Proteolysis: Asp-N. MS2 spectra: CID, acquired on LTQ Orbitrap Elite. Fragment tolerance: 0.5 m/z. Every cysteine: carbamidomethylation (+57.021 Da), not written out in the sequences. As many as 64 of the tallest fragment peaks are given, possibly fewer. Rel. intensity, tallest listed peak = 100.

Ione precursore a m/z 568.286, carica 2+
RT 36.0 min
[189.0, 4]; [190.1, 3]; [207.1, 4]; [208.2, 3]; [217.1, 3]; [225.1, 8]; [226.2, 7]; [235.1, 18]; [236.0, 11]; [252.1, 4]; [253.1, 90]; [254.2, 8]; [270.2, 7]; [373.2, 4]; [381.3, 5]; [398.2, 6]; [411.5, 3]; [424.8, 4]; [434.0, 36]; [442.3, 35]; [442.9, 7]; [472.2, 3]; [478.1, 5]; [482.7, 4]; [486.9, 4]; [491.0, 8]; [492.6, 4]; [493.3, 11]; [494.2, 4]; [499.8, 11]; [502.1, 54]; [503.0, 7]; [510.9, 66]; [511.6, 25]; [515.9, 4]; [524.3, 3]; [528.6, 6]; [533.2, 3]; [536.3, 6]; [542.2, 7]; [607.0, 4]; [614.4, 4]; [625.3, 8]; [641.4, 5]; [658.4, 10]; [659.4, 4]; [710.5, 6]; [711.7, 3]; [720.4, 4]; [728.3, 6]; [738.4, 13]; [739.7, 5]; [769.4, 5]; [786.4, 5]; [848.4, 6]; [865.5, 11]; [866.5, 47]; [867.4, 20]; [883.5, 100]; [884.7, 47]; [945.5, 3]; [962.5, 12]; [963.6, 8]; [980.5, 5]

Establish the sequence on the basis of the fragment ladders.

Taking the precursor at m/z 568.286 with its charge of 2+, we get a neutral mass of 1134.557 Da.

y ions in order from the C-terminus, measured from water plus a proton (19.018):
y2 270.2: +251.2 = a mass that would fit H + N
y3 398.2: +128.0 = K/Q
y5 658.4: +260.2 = a mass that would fit E + M, or F + L/I, or L/I + M(+15.99), or P + Y
y6 786.4: +128.0 = K/Q
y7 883.5: +97.1 = P
Remaining mass between the last y ion and MH+: 252.1 = a mass that would fit D + H

Reading the b ions from the N-terminus, with a proton (1.007) as the start:
b2 253.1: +252.1 = a mass that would fit D + H
b4 478.1: +225.0 = a mass that would fit K/Q + P
b5 625.3: +147.2 = F
b6 738.4: +113.1 = L/I
b7 866.5: +128.1 = K/Q
b8 980.5: +114.0 = N
Delta (MH+ - H2O - last b): 137.1 = H

Together the steps give [252.1 Da]P(K/Q)FL(K/Q)NH, with each open stretch written as its mass. I and L are not distinguished.

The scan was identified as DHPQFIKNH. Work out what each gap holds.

252.1 = DH (calculated 252.086)
Peptide mass: 1134.557 Da (calculated).

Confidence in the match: 99%
Fragment ions:
m/z 883.5: y(7)
m/z 253.1: b(2)
m/z 510.9: y(8) 2+
m/z 866.5: b(7)
m/z 884.7: y(7) M+1
m/z 434.0: b(7) 2+
m/z 442.3: y(7) 2+
m/z 867.4: b(7) M+1
m/z 235.1: b(2)-H2O
m/z 738.4: b(6)
m/z 962.5: b(8)-H2O
m/z 865.5: y(7)-H2O
m/z 493.3: y(4)-H2O
m/z 658.4: y(5)
m/z 225.1: a(2)
m/z 491.0: b(8) 2+
m/z 963.6: b(8)-H2O M+1
m/z 625.3: b(5)
m/z 270.2: y(2)
m/z 398.2: y(3)
m/z 848.4: b(7)-H2O
m/z 641.4: y(5)-NH3
m/z 786.4: y(6)
m/z 769.4: y(6)-NH3
m/z 478.1: b(4)
m/z 980.5: b(8)
m/z 252.1: y(2)-H2O
m/z 659.4: y(5) M+1
m/z 720.4: b(6)-H2O